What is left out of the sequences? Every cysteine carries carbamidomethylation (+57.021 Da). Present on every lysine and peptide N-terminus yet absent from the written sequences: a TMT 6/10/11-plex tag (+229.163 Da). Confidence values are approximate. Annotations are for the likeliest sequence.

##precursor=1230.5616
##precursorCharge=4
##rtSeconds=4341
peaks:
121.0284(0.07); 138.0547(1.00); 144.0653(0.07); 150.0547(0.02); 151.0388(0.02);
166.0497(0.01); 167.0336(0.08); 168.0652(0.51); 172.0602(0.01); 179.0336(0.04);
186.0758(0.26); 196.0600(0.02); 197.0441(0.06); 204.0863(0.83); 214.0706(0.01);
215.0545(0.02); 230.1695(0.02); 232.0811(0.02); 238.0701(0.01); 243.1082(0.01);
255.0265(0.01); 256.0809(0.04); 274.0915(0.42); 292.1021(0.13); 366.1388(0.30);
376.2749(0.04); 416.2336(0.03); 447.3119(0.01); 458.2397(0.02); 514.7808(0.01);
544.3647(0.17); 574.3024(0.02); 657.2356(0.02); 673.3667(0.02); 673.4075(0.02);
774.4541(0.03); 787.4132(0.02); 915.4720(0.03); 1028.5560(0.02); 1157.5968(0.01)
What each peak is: no ion series assigned
Interpretation: unassigned
Neutral mass: 4918.217 Da

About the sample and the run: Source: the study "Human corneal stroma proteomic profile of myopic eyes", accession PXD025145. Sample origin: Homo sapiens. Recorded for this sample: run type: fraction series; material: corneal stroma tissue (surgical lenticule); clinical group: myopia; tmt channels: low myopia (3 pools) and high myopia (3 pools); fraction: fraction 2. The digestion used trypsin. Instrument: Q Exactive, HCD.